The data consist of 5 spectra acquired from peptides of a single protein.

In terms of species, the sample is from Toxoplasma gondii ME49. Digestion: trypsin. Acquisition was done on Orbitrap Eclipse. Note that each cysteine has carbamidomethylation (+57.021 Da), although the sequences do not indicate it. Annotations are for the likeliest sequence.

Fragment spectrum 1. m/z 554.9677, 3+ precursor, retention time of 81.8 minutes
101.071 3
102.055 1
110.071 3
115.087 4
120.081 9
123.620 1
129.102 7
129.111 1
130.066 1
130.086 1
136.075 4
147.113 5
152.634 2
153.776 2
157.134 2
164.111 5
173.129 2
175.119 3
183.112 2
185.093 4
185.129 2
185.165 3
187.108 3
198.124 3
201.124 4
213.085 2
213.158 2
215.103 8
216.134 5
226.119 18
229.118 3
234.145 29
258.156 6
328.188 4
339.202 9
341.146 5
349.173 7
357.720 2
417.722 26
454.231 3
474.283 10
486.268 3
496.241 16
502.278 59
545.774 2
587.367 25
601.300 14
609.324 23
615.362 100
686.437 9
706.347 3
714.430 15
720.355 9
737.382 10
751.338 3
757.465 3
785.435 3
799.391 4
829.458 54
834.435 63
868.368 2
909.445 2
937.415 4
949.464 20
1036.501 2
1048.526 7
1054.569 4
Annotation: y1+ +K at 147.113; y2+ +S at 234.145; y3+ +D at 349.173; y4+ +F at 496.241; y5+ +L at 609.324; y6+ +Q at 737.382; y7+ +P at 834.435; y7++ at 417.722; y8+ +D at 949.464; y9+ +V at 1048.526; b2+ +RT at 258.156; b4+ +PF at 502.278; b5+ +L at 615.362; b6+ +V at 714.430; b6++ at 357.720; b7+ +D at 829.458; b9+ +PQ at 1054.569; y1-H2O+ at 129.102; y1-NH3+ at 130.086; y2-H2O+ at 216.134; y6-NH3+ at 720.355; a1+ at 129.111; a4+ at 474.283; a5+ at 587.367; a6+ at 686.437; DP-CO internal at 185.093; LV-CO internal at 185.165; VD-CO internal at 187.108; PQ-CO internal at 198.124; DP internal at 213.085; LV internal at 213.158; VD internal at 215.103; PQ internal at 226.119; LVD internal at 328.188; PQL internal at 339.202; DPQ internal at 341.146; DPQL internal at 454.231; PQLF internal at 486.268; PQLFD internal at 601.300; immonium Q at 101.071; immonium F at 120.081
Sequences that fit: {"RTPFLVDPQLFDSK": "99%"}

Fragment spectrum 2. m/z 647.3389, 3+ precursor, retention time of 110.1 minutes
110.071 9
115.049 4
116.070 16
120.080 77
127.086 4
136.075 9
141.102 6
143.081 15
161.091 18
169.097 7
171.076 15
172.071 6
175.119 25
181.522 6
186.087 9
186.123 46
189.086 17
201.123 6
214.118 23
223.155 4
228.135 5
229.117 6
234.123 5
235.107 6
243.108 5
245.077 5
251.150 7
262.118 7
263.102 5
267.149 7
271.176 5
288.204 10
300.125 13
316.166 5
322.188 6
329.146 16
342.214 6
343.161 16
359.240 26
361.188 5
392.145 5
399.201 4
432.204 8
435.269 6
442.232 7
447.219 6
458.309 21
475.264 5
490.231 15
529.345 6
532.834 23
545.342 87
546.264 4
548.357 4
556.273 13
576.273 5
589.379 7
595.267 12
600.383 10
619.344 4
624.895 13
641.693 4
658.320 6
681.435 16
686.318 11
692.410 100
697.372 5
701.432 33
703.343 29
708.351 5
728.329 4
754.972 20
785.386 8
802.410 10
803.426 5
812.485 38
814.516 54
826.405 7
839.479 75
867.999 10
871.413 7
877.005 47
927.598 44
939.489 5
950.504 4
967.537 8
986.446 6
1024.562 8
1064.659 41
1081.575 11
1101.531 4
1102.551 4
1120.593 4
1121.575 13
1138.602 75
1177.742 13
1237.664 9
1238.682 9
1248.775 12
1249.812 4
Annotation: y1+ +R at 175.119; y2+ +L at 288.204; y3+ +A at 359.240; y4+ +V at 458.309; y5+ +S at 545.342; y6+ +F at 692.410; y7+ +F at 839.479; y8+ +Q at 967.537; y9+ +G at 1024.562; y10+ +G at 1081.575; y11+ +G at 1138.602; y12+ +V at 1237.664; y12++ at 619.344; b2+ +NV at 214.118; b3+ +D at 329.146; b4+ +L at 442.232; b5+ +N at 556.273; b6+ +F at 703.343; b7+ +V at 802.410; b11+ at 1101.531; y2-NH3+ at 271.176; y3-NH3+ at 342.214; y8-NH3+ at 950.504; y8-H2O++ at 475.264; y11-H2O+ at 1120.593; y11-NH3+ at 1121.575; b6-NH3+ at 686.318; b7-NH3+ at 785.386; a2+ at 186.123; GG internal at 115.049; GGG internal at 172.071; GQ internal at 186.087; DL-CO internal at 201.123; LN internal at 228.135; DL internal at 229.117; NF-CO internal at 234.123; FS internal at 235.107; GGQ internal at 243.108; NF internal at 262.118; DLN internal at 343.161; NFV internal at 361.188; DLNF internal at 490.231; immonium F at 120.080
Sequences that fit: {"NVDLNFVGGGQFFSVALR": "99%"}
Looks chimeric with: EQLLQCALDYLYPCR (3+), giving y3+ at 432.204; y4+ at 595.267; y5+ at 708.351; y6+ at 871.413; y7+ at 986.446

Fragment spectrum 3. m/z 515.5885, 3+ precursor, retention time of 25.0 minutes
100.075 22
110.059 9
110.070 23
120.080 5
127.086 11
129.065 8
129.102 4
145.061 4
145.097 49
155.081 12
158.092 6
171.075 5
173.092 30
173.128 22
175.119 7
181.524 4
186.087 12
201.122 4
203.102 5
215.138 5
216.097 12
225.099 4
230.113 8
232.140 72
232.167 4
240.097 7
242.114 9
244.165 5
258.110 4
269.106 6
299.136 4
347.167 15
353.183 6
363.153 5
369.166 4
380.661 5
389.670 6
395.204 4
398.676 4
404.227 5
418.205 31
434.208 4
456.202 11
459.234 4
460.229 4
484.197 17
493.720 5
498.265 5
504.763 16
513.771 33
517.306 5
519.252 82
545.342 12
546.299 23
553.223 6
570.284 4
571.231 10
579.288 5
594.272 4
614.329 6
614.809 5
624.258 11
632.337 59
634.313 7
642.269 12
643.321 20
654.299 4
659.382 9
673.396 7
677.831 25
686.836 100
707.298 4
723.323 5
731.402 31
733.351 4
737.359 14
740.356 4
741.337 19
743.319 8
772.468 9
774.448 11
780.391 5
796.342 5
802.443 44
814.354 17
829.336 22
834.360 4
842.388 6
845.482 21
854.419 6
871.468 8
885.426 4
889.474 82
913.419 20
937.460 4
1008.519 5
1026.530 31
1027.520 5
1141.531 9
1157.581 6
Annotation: y1+ +R at 175.119; y2+ +G at 232.140; y3+ +D at 347.167; y4+ +A at 418.205; y5+ +T at 519.252; y6+ +L at 632.337; y7+ +V at 731.402; y8+ +A at 802.443; y9+ +S at 889.474; y10+ +H at 1026.530; y10++ at 513.771; y11+ +M at 1157.581; y11++ at 579.288; y12++ +A at 614.809; y13++ +G at 643.321; y14++ +S at 686.836; y15++ +T at 737.359; b2+ +AT at 173.092; b8+ at 743.319; b9+ +A at 814.354; b10+ +V at 913.419; y1-NH3+ at 158.092; y6-H2O+ at 614.329; y9-H2O+ at 871.468; y10-H2O+ at 1008.519; y10-H2O++ at 504.763; y11-H2O++ at 570.284; y13-H2O++ at 634.313; y14-H2O++ at 677.831; b2-H2O+ at 155.081; b3-H2O+ at 242.114; b4-H2O+ at 299.136; b8-H2O++ at 363.153; b9-H2O+ at 796.342; b9-H2O++ at 398.676; a2+ at 145.097; a10+ at 885.426; GA internal at 129.065; SG internal at 145.061; LT internal at 215.138; SGA internal at 216.097; HS internal at 225.099; MH internal at 269.106; HSAV internal at 395.204; immonium H at 110.070
Sequences that fit: {"ATSGAMHSAVLTADGR": "99%"}
Looks chimeric with: EQLIAATQR (2+), giving b2+ at 258.110; y3+ at 404.227; y5+ at 546.299; y6+ at 659.382; y7+ at 772.468

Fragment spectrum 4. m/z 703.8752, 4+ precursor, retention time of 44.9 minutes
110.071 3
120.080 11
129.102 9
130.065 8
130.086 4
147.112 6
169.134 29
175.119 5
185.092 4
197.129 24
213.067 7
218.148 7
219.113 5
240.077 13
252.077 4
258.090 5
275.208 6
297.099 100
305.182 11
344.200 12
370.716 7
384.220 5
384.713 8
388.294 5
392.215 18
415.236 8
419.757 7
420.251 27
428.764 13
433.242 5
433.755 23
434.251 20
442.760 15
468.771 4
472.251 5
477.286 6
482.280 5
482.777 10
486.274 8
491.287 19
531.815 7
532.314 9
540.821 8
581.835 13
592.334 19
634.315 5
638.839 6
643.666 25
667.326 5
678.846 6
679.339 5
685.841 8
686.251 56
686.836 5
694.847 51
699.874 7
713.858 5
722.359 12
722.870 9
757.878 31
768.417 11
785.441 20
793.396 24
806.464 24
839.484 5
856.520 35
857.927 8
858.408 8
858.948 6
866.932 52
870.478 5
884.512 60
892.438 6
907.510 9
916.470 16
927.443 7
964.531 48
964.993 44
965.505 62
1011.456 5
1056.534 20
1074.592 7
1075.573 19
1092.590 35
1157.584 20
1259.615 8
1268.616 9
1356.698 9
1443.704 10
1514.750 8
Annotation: y1+ +K at 147.112; y2+ +K at 275.208; y3+ +L at 388.294; y7+ at 870.478; y9+ +GE at 1056.534; y10+ +T at 1157.584; y12++ +AQ at 678.846; y13+ +S at 1443.704; y13++ at 722.359; y14+ +A at 1514.750; y14++ at 757.878; y15++ +A at 793.396; y16++ +F at 866.932; y17++ +V at 916.470; y18++ +P at 964.993; y18+++ at 643.666; b7+ at 785.441; b8+ +V at 884.512; b8++ at 442.760; b9++ +P at 491.287; b10++ +V at 540.821; b14+++ at 486.274; y1-H2O+ at 129.102; y1-NH3+ at 130.086; y11-NH3+ at 1268.616; y11-H2O++ at 634.315; y16-H2O++ at 857.927; y16-NH3++ at 858.408; b2-H2O++ at 120.080; b7-NH3+ at 768.417; b7-H2O++ at 384.220; b7-NH3++ at 384.713; b8-H2O++ at 433.755; b8-NH3++ at 434.251; b9-NH3+ at 964.531; b9-H2O++ at 482.280; b9-NH3++ at 482.777; b10-H2O++ at 531.815; b10-NH3++ at 532.314; a8+ at 856.520; VP-CO internal at 169.134; VP internal at 197.129; FA internal at 219.113; FVP internal at 344.200; PVFA internal at 415.236; immonium H at 110.071
Sequences that fit: {"QKRPAGFVPVFAASAQTGESEHELKK": "99%"}

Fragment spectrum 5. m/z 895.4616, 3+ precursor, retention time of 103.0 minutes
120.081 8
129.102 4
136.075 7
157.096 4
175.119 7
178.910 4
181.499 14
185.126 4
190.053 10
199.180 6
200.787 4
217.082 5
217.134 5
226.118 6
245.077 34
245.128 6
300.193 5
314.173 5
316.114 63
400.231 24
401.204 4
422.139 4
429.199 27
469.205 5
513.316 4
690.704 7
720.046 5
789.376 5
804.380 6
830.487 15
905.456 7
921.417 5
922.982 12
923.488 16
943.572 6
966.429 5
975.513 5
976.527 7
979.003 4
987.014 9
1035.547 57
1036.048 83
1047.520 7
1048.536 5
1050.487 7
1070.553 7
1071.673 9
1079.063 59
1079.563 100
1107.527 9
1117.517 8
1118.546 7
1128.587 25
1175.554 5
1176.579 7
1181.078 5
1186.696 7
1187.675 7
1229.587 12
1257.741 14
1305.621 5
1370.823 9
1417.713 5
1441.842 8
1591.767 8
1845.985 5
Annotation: y1+ +R at 175.119; y3+ +PQ at 400.231; y4+ +L at 513.316; y7+ +GFL at 830.487; y8+ +L at 943.572; y9+ +K at 1071.673; y10+ +D at 1186.696; y11+ +A at 1257.741; y12+ +L at 1370.823; y13+ +A at 1441.842; y17++ at 922.982; y18++ +Q at 987.014; y19++ +P at 1035.547; y20++ +S at 1079.063; y21++ +V at 1128.587; b2+ +DE at 245.077; b3+ +A at 316.114; b4+ +L at 429.199; y20-NH3++ at 1070.553; a2+ at 217.082; a4+ at 401.204; PQ internal at 226.118; LVS internal at 300.193; EAL internal at 314.173; PQGGE internal at 469.205; immonium F at 120.081; y17++ M+1 at 923.488; y19++ M+1 at 1036.048; y20++ M+1 at 1079.563
Sequences that fit: {"DEALVSPQGGECALADKLGFLLPQR": "99%"}

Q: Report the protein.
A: Regulator of chromosome condensation RCC1 (TGME49_213900, A0A125YSM6).

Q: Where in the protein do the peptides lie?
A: QKRPAGFVPVFAASAQTGESEHELKK (245-270), ATSGAMHSAVLTADGR (390-405), DEALVSPQGGECALADKLGFLLPQR (551-575), NVDLNFVGGGQFFSVALR (671-688), RTPFLVDPQLFDSK (766-779).

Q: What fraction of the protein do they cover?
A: 99 of 1155 residues, which is 9%.